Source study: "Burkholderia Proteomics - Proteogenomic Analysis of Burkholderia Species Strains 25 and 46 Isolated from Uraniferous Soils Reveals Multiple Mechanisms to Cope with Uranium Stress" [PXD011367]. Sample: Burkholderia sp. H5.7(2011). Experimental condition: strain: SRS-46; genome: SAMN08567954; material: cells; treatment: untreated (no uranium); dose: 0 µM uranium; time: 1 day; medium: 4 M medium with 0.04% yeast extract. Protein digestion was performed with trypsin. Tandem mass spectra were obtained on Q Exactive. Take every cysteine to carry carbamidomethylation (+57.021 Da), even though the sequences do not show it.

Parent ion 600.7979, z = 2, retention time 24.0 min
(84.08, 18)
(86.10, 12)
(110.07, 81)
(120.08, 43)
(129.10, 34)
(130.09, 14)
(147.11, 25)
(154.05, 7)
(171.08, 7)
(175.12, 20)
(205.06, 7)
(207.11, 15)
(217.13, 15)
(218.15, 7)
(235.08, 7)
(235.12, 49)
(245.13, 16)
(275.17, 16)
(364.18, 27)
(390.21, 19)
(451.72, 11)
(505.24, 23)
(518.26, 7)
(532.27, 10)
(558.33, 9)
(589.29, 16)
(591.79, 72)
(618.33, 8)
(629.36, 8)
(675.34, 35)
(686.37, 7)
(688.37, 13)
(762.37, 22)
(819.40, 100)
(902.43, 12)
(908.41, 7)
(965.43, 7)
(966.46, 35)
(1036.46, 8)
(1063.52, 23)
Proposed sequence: HPFMVANEGAK (99%)
Calculated mass: 1199.5757 Da
Mass error: +4.6 ppm
Intensity explained: 74%
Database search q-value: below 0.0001
Residues whose order the peaks leave open: N7-E8
Assignments:
  84.08 immonium K-17
  110.07 immonium H
  120.08 immonium F
  129.10 y1-18
  130.09 y1-17
  147.11 y1
  217.13 int PF-28
  218.15 y2
  235.12 b2
  245.13 int PF
  275.17 y3
  364.18 b3-18
  518.26 y5
  532.27 y10^2
  589.29 y6
  591.79 prec-18^2
  688.37 y7
  819.40 y8
  908.41 b8-18
  965.43 b9-18
  966.46 y9
  1036.46 b10-18
  1063.52 y10